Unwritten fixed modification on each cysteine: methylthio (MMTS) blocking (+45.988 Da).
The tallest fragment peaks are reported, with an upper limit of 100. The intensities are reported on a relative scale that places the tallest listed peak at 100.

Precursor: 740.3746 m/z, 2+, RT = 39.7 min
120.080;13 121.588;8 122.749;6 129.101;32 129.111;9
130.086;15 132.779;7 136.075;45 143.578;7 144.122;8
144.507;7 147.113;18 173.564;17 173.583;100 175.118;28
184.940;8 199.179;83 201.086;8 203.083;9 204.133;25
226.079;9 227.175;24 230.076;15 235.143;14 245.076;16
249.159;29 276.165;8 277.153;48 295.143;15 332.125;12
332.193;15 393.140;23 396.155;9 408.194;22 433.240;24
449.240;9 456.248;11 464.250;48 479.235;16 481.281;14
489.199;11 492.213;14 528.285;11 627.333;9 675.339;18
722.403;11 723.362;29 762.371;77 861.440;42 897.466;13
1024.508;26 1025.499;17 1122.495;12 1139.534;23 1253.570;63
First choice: LINDYVSNQTQGK
Posterior probability: 99%
Calculated monoisotopic mass: 1478.7365 Da
Bond coverage: 10 of 12
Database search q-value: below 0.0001
Observed mass: 1478.735 Da
Order not fixed by the main ion series: N8-Q9
Fragment annotation: y1 = 147.113; y2 = 204.133; y3 = 332.193; y4 = 433.240; y6 = 675.339; y7 = 762.371; y8 = 861.440; y9 = 1024.508; y10 = 1139.534; y11 = 1253.570; b2 = 227.175; b4 = 456.248; y1-H2O = 129.101; y1-NH3 = 130.086; y10-NH3 = 1122.495; a2 = 199.179; internal ND = 230.076; internal NDY = 393.140; immonium Y = 136.075

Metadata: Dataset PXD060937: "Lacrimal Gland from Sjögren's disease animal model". Sample organism: Mus musculus. The sample: material: lacrimal gland; strain: NOR/LtJ (NOD-derived); health: Sjögren's disease model (dry eye); time: 38 weeks of age; extract: urea lysate, S-Trap tryptic digest. Enzyme: trypsin. Acquisition details: instrument Orbitrap Fusion ETD, fragmentation HCD.